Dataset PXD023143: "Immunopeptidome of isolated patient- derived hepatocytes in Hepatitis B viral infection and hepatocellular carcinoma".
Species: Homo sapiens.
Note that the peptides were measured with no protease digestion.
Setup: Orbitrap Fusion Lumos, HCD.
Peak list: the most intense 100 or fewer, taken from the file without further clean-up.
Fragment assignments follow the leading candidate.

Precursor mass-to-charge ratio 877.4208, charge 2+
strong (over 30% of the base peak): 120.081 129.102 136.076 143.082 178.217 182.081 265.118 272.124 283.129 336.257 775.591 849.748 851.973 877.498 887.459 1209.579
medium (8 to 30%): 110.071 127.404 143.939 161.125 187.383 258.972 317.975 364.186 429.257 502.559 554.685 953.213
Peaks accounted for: 182.081 (y(1)); 283.129 (y(2)); 143.082 (b(2)); 272.124 (b(3)); 1209.579 (b(11)); 265.118 (y(2)-18); 364.186 (y(3)-18); 136.076 (imm Y)
Proposed sequence: AAEYPSVTNYLYVTY (90%)
PTMs: none | Formula: C83H116N16O26 | Calculated mass: 1752.8247 Da | Explained intensity: 43% | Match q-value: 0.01 | Source protein: Carbamoyl-phosphate synthase [ammonia], mitochondrial (CPS1, P31327) | Protein's organism: Homo sapiens | Precursor neutral mass: 1752.827 Da | Order not fixed by the main ion series: Y4-L11, Y12-V13